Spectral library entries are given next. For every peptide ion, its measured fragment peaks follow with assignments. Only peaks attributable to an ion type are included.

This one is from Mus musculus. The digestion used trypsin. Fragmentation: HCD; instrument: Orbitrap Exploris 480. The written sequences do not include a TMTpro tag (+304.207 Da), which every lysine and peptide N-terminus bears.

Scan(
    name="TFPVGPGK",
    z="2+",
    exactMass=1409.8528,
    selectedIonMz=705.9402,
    peakList=[
    (155.082, 0.03, "internal GP"),
    (217.135, 0.02, "internal FP-CO"),
    (245.130, 0.02, "internal FP"),
    (305.216, 0.10, "cleaved tag"),
    (378.271, 0.06, "a1"),
    (406.265, 0.57, "b1"),
    (451.323, 0.14, "y1"),
    (508.346, 0.05, "y2"),
    (525.340, 0.19, "a2"),
    (535.324, 0.15, "b2-H2O"),
    (553.335, 0.66, "b2"),
    (605.399, 0.46, "y3"),
    (622.393, 0.02, "a3"),
    (650.388, 0.08, "b3"),
    (662.421, 1.00, "y4"),
    (696.932, 0.02, "p-H2O++"),
    (721.463, 0.16, "a4"),
    (749.458, 0.29, "b4"),
    (761.490, 0.12, "y5"),
    (806.479, 0.20, "b5"),
    (858.544, 0.78, "y6"),
    (960.555, 0.02, "b7"),
    (1005.613, 0.18, "y7")
]
)
ID confidence: 99%